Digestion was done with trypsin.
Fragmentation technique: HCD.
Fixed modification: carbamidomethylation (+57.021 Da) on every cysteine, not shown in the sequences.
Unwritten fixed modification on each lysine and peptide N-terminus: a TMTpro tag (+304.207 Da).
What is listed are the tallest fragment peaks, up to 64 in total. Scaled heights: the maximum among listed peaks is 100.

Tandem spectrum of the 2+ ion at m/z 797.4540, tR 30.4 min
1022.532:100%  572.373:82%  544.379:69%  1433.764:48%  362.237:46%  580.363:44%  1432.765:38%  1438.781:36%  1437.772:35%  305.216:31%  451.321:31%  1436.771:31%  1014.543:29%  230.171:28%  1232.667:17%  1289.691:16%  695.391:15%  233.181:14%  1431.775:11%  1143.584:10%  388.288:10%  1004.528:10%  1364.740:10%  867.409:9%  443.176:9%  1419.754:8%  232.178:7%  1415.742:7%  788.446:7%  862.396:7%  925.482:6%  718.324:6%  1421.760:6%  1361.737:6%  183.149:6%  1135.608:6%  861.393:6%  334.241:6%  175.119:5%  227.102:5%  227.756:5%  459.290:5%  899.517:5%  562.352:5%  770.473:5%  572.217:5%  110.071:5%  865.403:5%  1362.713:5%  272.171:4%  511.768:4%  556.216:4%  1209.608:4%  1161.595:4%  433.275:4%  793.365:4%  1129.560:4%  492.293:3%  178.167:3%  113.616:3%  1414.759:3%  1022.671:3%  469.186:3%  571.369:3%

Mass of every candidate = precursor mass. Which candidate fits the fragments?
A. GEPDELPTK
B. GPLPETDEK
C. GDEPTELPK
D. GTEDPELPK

B
Match counts for b and y ions: 4 for A, 14 for B, 4 for C and 4 for D.

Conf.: 95%
Assigned peaks:
227.102,int. PE
305.216,tag ion
334.241,a1
362.237,b1
443.176,int. PETD
451.321,y1
459.290,b2
511.768,y6²⁺
544.379,a3
562.352,y2-H2O
572.217,int. PETDE
572.373,b3
580.363,y2
695.391,y3
788.446,precursor-H2O²⁺
899.517,b6
925.482,y5
1004.528,y6-H2O
1014.543,b7
1022.532,y6
1135.608,y7
1143.584,b8
1232.667,y8